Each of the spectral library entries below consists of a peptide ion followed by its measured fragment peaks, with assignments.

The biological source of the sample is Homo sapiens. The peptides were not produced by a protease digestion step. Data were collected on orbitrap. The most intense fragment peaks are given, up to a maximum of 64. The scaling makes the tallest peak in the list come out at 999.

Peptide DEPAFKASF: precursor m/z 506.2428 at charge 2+
• 120.081=985 imm. F
• 129.103=999
• 130.087=83
• 136.076=420
• 141.103=302
• 159.113=70
• 165.055=71
• 166.087=307 y1
• 169.098=361
• 175.120=99
• 181.061=318
• 182.082=117
• 186.124=71
• 199.072=200
• 201.124=79
• 204.135=84
• 205.098=74
• 215.140=56
• 217.083=766 a2
• 228.135=50
• 235.120=67
• 245.078=232 b2
• 253.120=88 y2
• 257.162=45
• 276.172=286
• 286.141=42
• 288.136=37
• 302.177=38
• 306.146=65 y3-H2O
• 309.182=53
• 310.675=45
• 316.131=42
• 316.166=164 PAF internal
• 317.176=90
• 344.672=71 b6++
• 347.208=111 AFK internal
• 375.136=69
• 375.204=51 y7-H2O++
• 380.664=89
• 389.670=43
• 400.236=79
• 418.246=168 AFKA internal
• 425.188=91
• 434.240=68 y4-H2O
• 444.262=155 PAFK internal
• 444.295=38
• 452.252=271 y4
• 468.222=41
• 478.280=177
• 515.299=157 PAFKA internal
• 573.337=55
• 599.319=278 y5
• 602.331=72 PAFKAS internal
• 607.322=124
• 642.432=47
• 652.349=45 y6-H2O
• 670.359=298 y6
• 678.358=172
• 737.469=55
• 739.490=49
• 767.411=491 y7
• 809.455=149
• 826.516=44
• 993.570=239
How sure: secure

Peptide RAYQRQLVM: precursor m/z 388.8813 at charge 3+
• 83.692=60
• 83.698=34
• 84.045=37 imm. Q-NH3
• 86.097=186 imm. L/I
• 93.172=11
• 101.071=23 imm. Q
• 102.055=14
• 104.053=158 imm. M
• 120.081=23
• 129.102=30
• 130.742=18
• 130.756=29
• 130.765=20
• 130.771=57
• 130.783=38
• 132.102=23
• 133.032=144
• 136.075=22 imm. Y
• 150.058=345 y1
• 152.054=17
• 210.872=13
• 223.064=16
• 228.146=21 b2
• 249.128=14 y2
• 259.148=11
• 259.483=13
• 288.029=11
• 298.645=11
• 346.700=24
• 364.678=10
• 372.881=18
• 401.725=16
• 450.245=11 b7-NH3++
• 458.266=57
• 459.260=20
• 494.797=29
• 523.081=20
• 675.367=202 b5
• 775.431=138 a6
• 781.410=15
• 786.398=22 b6-NH3
• 803.426=906 b6
• 871.493=42
• 888.515=892 a7
• 899.485=12 b7-NH3
• 916.510=948 b7
• 970.557=64
• 987.584=999 a8
• 1015.579=380 b8
How sure: secure

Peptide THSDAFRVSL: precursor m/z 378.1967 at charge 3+
• 78.968=56
• 83.715=65
• 83.722=66
• 86.097=999 imm. L/I
• 88.076=89
• 89.060=47
• 97.065=61
• 100.113=307
• 118.086=61
• 120.081=577 imm. F
• 123.081=52
• 130.802=49
• 130.808=47
• 130.816=50
• 132.102=302 y1
• 133.086=61
• 136.076=122
• 150.988=60
• 167.082=95
• 167.155=174
• 168.015=80
• 169.086=44
• 173.128=53
• 177.112=33
• 185.165=79
• 187.108=50 VS internal
• 195.088=92
• 203.103=51
• 213.160=38
• 219.135=201 y2
• 219.149=880
• 222.087=54
• 233.165=122
• 239.114=307 b2
• 242.611=53
• 247.144=494
• 257.197=179
• 261.160=46
• 279.171=256
• 326.146=47 b3
• 332.212=36
• 333.178=42
• 360.181=58
• 419.763=68
• 441.173=141 b4
• 474.303=144 y4
• 483.234=37
• 512.209=70 b5
• 577.275=82
• 621.372=136 y5
• 648.346=36
• 676.341=41
• 735.378=52
• 745.364=65
• 763.371=203
• 797.368=93 b7-H2O
• 812.394=40
• 815.380=297 b7
• 821.494=72
• 882.419=72
• 900.431=98
• 914.444=118 b8
• 983.470=145 b9-H2O
• 1001.472=145 b9
How sure: secure

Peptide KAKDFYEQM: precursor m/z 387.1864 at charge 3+
• 120.081=518 imm. F
• 123.081=126
• 129.066=86
• 129.103=676
• 133.032=143
• 136.076=999 imm. Y
• 137.096=75
• 150.059=282 y1
• 165.055=152
• 167.071=88
• 169.087=152
• 175.120=71
• 181.085=90
• 183.063=276
• 183.114=55 b2-NH3
• 185.082=116
• 197.080=83
• 200.140=68 b2
• 212.104=136
• 213.088=229
• 225.113=75
• 235.122=72
• 240.099=87
• 251.151=48
• 255.121=469
• 261.092=45 y2-NH3
• 263.104=45
• 265.121=49
• 272.645=46
• 277.144=109
• 293.115=51
• 306.110=42
• 309.035=68
• 324.120=129
• 331.133=53
• 333.156=101
• 341.107=77
• 352.150=53
• 353.832=96
• 363.156=156
• 369.102=63
• 369.209=46
• 376.213=51
• 389.194=114
• 419.212=62
• 425.254=45 b4-H2O
• 487.186=68
• 509.757=66
• 531.223=65
• 545.312=129
• 554.302=49
• 563.407=72
• 590.334=42 b5
• 597.307=127
• 701.368=97
• 708.373=427
• 725.407=528
• 753.398=191 b6
• 809.425=79
• 864.428=69 b7-H2O
• 877.375=57
• 882.435=41 b7
• 890.415=64
• 1001.481=120
How sure: secure